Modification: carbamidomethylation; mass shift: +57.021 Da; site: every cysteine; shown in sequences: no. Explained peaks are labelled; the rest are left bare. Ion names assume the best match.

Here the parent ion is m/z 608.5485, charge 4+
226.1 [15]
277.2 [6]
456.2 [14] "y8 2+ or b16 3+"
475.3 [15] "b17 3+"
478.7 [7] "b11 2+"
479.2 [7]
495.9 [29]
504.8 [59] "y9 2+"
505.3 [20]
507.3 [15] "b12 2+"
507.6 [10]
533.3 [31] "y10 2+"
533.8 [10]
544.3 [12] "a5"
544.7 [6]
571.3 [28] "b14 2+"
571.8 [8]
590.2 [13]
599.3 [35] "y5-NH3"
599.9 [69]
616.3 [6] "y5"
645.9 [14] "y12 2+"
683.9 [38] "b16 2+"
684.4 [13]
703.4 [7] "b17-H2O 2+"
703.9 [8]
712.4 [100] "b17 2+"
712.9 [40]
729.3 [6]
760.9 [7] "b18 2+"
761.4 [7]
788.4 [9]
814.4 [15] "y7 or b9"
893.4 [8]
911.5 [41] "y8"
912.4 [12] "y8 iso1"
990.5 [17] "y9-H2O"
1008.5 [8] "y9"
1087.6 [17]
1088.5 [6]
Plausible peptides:
1) KKEEGGGAGAAGGAPQGPPPTPDEQK: fairly high
PTMs: none
Mass error: -5.2 ppm
Matched intensity: 61%
Bonds covered: 7 of 25
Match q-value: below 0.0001
Protein: PH domain-containing protein (AB1Y20_016544, A0AB34IDU8)
Position in protein: 278-303
Species: Prymnesium parvum
Observed mass: 2430.165 Da

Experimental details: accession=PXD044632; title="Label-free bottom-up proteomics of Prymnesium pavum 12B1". The analysed material came from Prymnesium parvum. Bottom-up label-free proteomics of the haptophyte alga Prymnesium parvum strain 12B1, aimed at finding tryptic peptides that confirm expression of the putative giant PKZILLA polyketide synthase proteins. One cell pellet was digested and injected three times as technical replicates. Recorded for this sample: strain: 12B1; material: lyophilized cell pellet; extract: tryptic peptides (urea/SDS lysate). Proteolysis was carried out with trypsin. Acquired on Orbitrap Fusion with CID. Low-resolution MS/MS; allow 0.5 m/z on fragment masses.